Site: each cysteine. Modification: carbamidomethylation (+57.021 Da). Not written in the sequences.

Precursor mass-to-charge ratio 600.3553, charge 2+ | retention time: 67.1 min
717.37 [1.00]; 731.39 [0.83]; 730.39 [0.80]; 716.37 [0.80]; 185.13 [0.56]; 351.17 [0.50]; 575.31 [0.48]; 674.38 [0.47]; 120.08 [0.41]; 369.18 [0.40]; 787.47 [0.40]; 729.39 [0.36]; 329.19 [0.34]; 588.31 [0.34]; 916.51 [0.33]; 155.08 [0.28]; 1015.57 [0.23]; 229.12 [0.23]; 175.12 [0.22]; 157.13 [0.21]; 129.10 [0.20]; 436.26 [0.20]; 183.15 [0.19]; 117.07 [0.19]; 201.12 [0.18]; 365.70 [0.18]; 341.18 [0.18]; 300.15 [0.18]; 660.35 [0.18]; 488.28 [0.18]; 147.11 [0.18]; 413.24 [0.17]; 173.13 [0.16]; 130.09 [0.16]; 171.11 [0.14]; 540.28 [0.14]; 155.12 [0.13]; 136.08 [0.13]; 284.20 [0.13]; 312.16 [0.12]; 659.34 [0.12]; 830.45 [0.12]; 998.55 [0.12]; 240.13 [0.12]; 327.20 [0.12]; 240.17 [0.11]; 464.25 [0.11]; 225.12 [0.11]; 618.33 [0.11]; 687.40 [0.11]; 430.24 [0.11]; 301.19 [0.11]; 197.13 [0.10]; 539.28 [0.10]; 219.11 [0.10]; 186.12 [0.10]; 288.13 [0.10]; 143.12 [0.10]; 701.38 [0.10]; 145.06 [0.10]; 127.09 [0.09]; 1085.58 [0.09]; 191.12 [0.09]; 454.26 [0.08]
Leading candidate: LAVQ(deam)LVSGGAGVK
How sure: secure, 99%
Precursor mass error: +3.3 ppm | Explained intensity: 26% | Bonds covered: 7 of 12 | From protein: D-3-phosphoglycerate dehydrogenase (AXG93_1333s1150, A0A176WQX5) | Position in protein: 426-438 | Taxon: Marchantia polymorpha | Neutral mass: 1198.696 Da | Residues whose order the peaks leave open: L1-A2, G8-V12
Explained peaks: [(185.13, "b2"), (575.31, "y7"), (674.38, "y8"), (787.47, "y9"), (916.51, "y10"), (1015.57, "y11"), (157.13, "a2"), (129.10, "y1-H2O"), (300.15, "internal AVQ(deam)"), (488.28, "y6"), (147.11, "y1"), (413.24, "b4"), (130.09, "y1-NH3"), (284.20, "b3"), (998.55, "y11-NH3")]

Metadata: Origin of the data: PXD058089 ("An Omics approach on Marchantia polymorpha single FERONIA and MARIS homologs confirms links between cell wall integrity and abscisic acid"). organism=Marchantia polymorpha. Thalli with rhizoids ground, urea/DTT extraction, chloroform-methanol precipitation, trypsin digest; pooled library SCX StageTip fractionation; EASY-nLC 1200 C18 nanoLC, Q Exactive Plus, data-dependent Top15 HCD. Conditions of this sample: run type: fraction series; material: thallus with rhizoids; pooled conditions: Tak-1, Tak-2, Mpfer-1, Mpmri-1; extract: strong cation exchange fractionation; fraction: SCX fraction 5. Cleaved with trypsin. For these measurements the instrument was Q Exactive Plus and fragmentation was done by HCD.